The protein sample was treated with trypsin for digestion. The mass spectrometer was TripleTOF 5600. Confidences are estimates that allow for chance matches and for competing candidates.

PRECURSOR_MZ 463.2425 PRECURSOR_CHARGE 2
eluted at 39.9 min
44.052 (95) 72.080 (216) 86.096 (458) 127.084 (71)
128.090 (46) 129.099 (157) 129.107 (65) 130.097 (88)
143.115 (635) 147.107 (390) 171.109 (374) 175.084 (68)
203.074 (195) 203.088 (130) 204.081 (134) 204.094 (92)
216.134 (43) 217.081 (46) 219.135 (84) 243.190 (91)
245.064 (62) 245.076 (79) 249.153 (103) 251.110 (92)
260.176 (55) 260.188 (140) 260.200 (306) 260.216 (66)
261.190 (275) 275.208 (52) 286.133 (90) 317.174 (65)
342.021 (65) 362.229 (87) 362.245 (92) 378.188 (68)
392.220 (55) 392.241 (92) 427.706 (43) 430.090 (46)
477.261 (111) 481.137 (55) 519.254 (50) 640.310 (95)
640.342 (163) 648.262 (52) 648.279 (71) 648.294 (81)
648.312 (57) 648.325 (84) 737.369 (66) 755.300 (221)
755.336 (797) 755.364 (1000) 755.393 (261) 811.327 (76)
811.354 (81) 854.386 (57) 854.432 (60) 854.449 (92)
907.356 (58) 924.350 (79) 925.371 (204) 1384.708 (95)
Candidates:
  AVDYDSKK, 99%
Chemical formula: C40H64N10O15
Calculated mass: 924.4553 Da
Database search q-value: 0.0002
Species: Limosilactobacillus reuteri
Measured neutral mass: 924.470 Da
Ions assigned: 72.080 = immonium V, 129.099 = y1-H2O, 143.115 = a2, 147.107 = y1, 171.109 = b2, 275.208 = y2, 286.133 = b3, 362.245 = y3, 378.188 = y6 2+, 427.706 = y7 2+, 477.261 = y4, 640.342 = y5, 737.369 = y6-H2O, 755.364 = y6, 854.432 = y7